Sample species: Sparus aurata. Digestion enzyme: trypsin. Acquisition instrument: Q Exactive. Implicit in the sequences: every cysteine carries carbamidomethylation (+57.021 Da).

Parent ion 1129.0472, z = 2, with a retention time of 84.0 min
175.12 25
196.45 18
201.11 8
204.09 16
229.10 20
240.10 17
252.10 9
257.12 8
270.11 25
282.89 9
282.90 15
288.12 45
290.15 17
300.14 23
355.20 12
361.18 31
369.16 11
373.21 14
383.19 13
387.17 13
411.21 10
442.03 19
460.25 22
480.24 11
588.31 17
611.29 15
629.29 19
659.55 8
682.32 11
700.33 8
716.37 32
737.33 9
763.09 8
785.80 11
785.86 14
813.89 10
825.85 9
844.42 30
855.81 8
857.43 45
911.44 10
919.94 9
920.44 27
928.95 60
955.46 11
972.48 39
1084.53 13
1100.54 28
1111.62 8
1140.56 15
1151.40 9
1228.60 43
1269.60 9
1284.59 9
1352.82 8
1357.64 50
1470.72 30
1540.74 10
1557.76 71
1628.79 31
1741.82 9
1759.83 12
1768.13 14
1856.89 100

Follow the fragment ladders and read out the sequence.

In neutral form, the 2+ precursor at m/z 1129.0472 has a mass of 2256.080 Da.

The y ions, taken from the C-terminus, build up from water plus a proton (19.018):
y1 175.12: +156.10 = R
y2 290.15: +115.03 = D
y3 361.18: +71.03 = A
y4 460.25: +99.07 = V
y5 588.31: +128.06 = Q
y6 716.37: +128.06 = Q
y7 844.42: +128.05 = Q
y8 972.48: +128.06 = Q
y9 1100.54: +128.06 = Q
y10 1228.60: +128.06 = Q
y11 1357.64: +129.04 = E
y12 1470.72: +113.08 = L/I
y13 1557.76: +87.04 = S
y14 1628.79: +71.03 = A
y15 1759.83: +131.04 = M
y16 1856.89: +97.06 = P
Gap from the last y ion to MH+: 400.20 = residues left unassigned

b ladder as read from the N-terminus, with a proton (1.007) as the base:
b 288.12: +287.11 = tentatively T + W, order unknown
b 629.29: +341.17 = residues left unassigned
b 700.33: +71.04 = A

The complement of y 1856.89 lies 113.08 from b 288.12: L/I

What the steps support is <gap 287.11>LPMASLEQQQQQQVADR; they leave the rest open. Mass does not tell L from I, so L stands for either.

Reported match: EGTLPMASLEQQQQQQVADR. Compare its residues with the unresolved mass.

- EGT: calculated 287.112, observed 287.11
The whole peptide comes to 2256.080 Da, against 2256.080 measured.

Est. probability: 99%
Fragment assignments: y(1) (175.12), internal PM-CO (201.11), internal PM (229.10), internal QQ (257.12), b(3)-H2O (270.11), b(3) (288.12), y(2) (290.15), internal PMA (300.14), y(3) (361.18), b(4)-H2O (383.19), internal PMAS (387.17), y(4) (460.25), b(5)-H2O (480.24), y(5) (588.31), b(6)-H2O (611.29), b(6) (629.29), b(7)-H2O (682.32), b(7) (700.33), y(6) (716.37), y(7) (844.42), y(16)-H2O²⁺ (919.94), y(16)-NH3²⁺ (920.44), y(16)²⁺ (928.95), y(8)-NH3 (955.46), y(8) (972.48), y(9) (1100.54), y(10) (1228.60), y(11) (1357.64), y(12) (1470.72), y(13)-NH3 (1540.74), y(13) (1557.76), y(14) (1628.79), y(15)-H2O (1741.82), y(15) (1759.83), y(16) (1856.89)